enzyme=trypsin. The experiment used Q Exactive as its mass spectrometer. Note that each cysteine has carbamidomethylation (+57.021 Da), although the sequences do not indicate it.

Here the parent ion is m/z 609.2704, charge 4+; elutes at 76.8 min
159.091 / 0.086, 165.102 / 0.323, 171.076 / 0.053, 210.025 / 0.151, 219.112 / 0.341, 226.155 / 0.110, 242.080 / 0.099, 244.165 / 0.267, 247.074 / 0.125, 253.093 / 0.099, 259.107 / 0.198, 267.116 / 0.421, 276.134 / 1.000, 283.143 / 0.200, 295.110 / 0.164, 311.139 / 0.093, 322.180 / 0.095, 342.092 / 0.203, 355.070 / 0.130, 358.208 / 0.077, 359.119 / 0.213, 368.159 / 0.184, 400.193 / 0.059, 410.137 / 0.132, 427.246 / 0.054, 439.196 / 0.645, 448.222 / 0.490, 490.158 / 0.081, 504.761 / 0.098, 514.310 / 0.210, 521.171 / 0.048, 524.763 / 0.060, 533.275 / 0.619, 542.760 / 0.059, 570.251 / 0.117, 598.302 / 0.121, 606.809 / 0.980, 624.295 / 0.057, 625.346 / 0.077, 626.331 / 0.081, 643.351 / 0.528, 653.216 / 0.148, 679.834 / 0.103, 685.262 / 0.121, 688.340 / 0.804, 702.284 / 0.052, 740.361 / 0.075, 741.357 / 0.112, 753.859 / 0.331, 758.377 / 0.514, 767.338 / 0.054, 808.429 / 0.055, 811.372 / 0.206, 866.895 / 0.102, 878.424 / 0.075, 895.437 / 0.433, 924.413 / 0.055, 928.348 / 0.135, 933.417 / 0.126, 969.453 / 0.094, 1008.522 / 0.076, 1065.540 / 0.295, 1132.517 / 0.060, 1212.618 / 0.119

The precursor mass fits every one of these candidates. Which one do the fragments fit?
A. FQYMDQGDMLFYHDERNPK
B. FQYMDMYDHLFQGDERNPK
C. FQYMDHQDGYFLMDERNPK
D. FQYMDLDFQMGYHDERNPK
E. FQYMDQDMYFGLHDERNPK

FQYMDQDMYFGLHDERNPK, choice E.

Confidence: near certain
Fragment annotation:
  244.165 y2
  358.208 y3
  514.310 y4
  643.351 y5
  322.180 y5^2
  758.377 y6
  895.437 y7
  448.222 y7^2
  1008.522 y8
  504.761 y8^2
  1065.540 y9
  533.275 y9^2
  1212.618 y10
  606.809 y10^2
  688.340 y11^2
  753.859 y12^2
  811.372 y13^2
  276.134 b2
  439.196 b3
  685.262 b5
  928.348 b7
  226.155 y2-H2O
  625.346 y5-H2O
  740.361 y6-H2O
  741.357 y6-NH3
  524.763 y9-NH3^2
  866.895 y14-NH3^2
  259.107 b2-NH3
  247.074 int(MD)
  253.093 int(HD)
  267.116 int(YM-CO)
  283.143 int(YF-CO)
  295.110 int(YM)
  311.139 int(YF)
  359.119 int(DQD)
  368.159 int(YFG)
  400.193 int(ERN)
  410.137 int(YMD)
  490.158 int(MDQD)